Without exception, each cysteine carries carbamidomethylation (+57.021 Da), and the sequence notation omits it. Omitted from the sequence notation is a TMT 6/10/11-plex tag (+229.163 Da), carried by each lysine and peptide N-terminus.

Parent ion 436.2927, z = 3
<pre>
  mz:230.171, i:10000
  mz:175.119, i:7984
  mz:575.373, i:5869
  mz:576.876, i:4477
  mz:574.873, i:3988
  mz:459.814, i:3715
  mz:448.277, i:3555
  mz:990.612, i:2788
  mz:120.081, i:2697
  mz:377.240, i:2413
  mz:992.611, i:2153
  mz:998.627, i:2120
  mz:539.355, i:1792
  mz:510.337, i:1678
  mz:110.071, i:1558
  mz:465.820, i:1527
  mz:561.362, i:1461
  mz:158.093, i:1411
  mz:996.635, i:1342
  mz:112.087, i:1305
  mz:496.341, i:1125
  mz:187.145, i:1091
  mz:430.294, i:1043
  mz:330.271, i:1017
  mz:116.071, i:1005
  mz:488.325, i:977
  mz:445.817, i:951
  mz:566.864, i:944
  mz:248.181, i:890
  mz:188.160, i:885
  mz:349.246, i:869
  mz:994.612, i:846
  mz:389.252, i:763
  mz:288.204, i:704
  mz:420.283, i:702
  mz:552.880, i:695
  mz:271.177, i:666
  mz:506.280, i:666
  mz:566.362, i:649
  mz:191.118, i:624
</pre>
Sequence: FALKTLR (high)
Modified residues: only the fixed ones
Formula: C56[13C]8H109N13[15N]2O13
Calculated mass: 1305.8538 Da
Matched intensity: 51%
Cleavages seen: 6 of 6
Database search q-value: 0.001
Order not fixed by the main ion series: none
Annotated peaks: y1 +R 175.12; y2 +L 288.20; y3 +T 389.25; y6^2+ +ALK 465.82; b1 +F 377.24; b2 +A 448.28; b3 +L 561.36; b4^2+ +K 459.81; b5^2+ +T 510.34; y1-NH3 158.09; y2-NH3 271.18; a1 349.25; a2 420.28; imm R-NH3 112.09; imm F 120.08; intact tag 230.17

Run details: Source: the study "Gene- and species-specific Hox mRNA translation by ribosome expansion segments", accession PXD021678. The biological source of the sample is Mus musculus. Sample details: strain: C3H/10T1/2; material: cell lysate; extract: 4xS1m aptamer RNA pulldown, RNase A eluate. Enzyme: trypsin. MS2 spectra: HCD, acquired on LTQ Orbitrap Elite.